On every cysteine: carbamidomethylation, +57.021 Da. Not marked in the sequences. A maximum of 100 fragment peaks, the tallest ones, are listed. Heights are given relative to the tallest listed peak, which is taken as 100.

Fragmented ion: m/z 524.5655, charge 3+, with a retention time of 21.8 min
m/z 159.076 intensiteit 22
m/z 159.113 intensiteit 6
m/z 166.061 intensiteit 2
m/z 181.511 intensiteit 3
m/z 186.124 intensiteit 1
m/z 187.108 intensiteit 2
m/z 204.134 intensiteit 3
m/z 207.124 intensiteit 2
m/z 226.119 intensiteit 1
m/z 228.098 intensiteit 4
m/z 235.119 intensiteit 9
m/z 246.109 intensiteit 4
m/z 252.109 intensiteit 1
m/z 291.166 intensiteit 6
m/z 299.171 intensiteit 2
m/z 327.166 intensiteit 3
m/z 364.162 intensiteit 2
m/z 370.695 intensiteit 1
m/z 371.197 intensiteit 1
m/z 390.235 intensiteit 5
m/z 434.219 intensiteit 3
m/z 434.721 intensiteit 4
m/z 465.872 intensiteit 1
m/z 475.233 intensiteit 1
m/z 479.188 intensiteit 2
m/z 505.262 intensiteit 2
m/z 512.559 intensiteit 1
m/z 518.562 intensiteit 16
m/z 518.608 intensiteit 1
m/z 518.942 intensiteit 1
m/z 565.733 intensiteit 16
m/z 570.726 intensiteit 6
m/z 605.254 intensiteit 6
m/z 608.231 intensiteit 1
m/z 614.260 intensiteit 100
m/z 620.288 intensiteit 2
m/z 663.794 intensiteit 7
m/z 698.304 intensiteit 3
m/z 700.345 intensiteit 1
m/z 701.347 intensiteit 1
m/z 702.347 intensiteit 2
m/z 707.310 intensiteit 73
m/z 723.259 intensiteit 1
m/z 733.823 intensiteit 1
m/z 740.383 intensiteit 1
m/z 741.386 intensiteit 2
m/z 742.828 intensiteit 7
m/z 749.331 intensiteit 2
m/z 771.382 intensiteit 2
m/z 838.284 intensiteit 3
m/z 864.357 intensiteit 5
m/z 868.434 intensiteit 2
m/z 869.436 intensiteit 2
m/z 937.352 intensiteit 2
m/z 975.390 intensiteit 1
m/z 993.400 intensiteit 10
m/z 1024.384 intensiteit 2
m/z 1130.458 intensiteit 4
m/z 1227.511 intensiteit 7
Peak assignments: b2 (159.076), y2-H2O (186.124), y2-NH3 (187.108), y2 (204.134), int PH-CO (207.124), b3-H2O (228.098), int PH (235.119), b3 (246.109), y3 (291.166), b4-H2O (327.166), int PHE (364.162), y4 (390.235), int PHED (479.188), y5 (505.262), precursor-H2O(3+) (518.562), y10(2+) (565.733), y11-H2O(2+) (605.254), int PHEDE (608.231), y11(2+) (614.260), y6 (620.288), y12(2+) (663.794), y13-H2O(2+) (698.304), y13(2+) (707.310), int PHEDED (723.259), y14-H2O(2+) (733.823), y14(2+) (742.828), y7 (749.331), y8 (864.357), y9-H2O (975.390), y9 (993.400), y10 (1130.458), y11 (1227.511)
What it could be:
1) SASVPHEDEDDVSGK: 99%
Bonds covered: 13 of 14
Protein's organism: Chlamydomonas reinhardtii
Observed mass: 1570.675 Da
Order taken from the database: G14-K15

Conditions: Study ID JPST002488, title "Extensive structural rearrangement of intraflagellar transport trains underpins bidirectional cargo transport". Sample: Chlamydomonas reinhardtii. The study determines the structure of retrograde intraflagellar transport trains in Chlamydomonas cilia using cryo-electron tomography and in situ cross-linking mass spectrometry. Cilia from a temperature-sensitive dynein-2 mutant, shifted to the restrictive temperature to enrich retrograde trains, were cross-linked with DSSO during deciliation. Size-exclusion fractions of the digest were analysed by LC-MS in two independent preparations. Sample details: strain: CC-4422 (dhc1b-3, mt+); genotype: dhc1b-3 temperature-sensitive dynein-2 heavy chain mutant; material: cilia; treatment: 34 °C for 10 hours, in situ DSSO cross-linking; medium: Tris-acetate-phosphate (TAP); extract: DSSO cross-linked peptides, size exclusion chromatography fraction; fraction: SEC B12. The peptides come from proteins digested with trypsin. These spectra were measured on Orbitrap Eclipse.